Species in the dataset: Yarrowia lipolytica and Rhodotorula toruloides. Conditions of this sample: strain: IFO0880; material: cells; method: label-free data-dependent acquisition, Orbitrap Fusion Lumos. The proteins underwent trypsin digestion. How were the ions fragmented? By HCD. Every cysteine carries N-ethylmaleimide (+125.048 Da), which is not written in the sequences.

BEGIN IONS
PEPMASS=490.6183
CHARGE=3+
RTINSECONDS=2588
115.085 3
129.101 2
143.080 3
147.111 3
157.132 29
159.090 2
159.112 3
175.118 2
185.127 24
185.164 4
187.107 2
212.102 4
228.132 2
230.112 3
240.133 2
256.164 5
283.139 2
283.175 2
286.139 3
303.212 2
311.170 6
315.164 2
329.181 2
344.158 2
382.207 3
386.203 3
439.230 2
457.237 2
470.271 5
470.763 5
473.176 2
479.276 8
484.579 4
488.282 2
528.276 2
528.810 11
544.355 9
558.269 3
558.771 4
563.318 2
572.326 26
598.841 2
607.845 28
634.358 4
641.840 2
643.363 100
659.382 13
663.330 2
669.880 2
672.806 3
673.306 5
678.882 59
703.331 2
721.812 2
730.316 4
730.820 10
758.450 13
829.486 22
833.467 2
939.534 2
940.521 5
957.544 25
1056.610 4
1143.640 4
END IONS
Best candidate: LAAASVQAVDQLRK - 99%
Modified residues: none
Calculated mass: 1468.8362 Da
Precursor mass error: -2.1 ppm
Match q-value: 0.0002
Measured neutral mass: 1468.833 Da
Stretches of unproven order: Q11-L12
Ions assigned: [(147.11, "y1"), (303.21, "y2"), (544.36, "y4"), (659.38, "y5"), (758.45, "y6"), (829.49, "y7"), (957.54, "y8"), (479.28, "y8++"), (1056.61, "y9"), (528.81, "y9++"), (1143.64, "y10"), (572.33, "y10++"), (607.85, "y11++"), (643.36, "y12++"), (678.88, "y13++"), (185.13, "b2"), (256.16, "b3"), (129.10, "y1-H2O"), (939.53, "y8-H2O"), (940.52, "y8-NH3"), (470.27, "y8-H2O++"), (470.76, "y8-NH3++"), (563.32, "y10-H2O++"), (598.84, "y11-H2O++"), (634.36, "y12-H2O++"), (669.88, "y13-H2O++"), (157.13, "a2"), (115.09, "int AA-CO"), (143.08, "int AA"), (159.11, "int SV-CO"), (187.11, "int SV"), (212.10, "int AAS-H2O"), (228.13, "int VQ"), (230.11, "int AAS"), (286.14, "int AVD"), (315.16, "int SVQ"), (329.18, "int AASV"), (386.20, "int ASVQ")]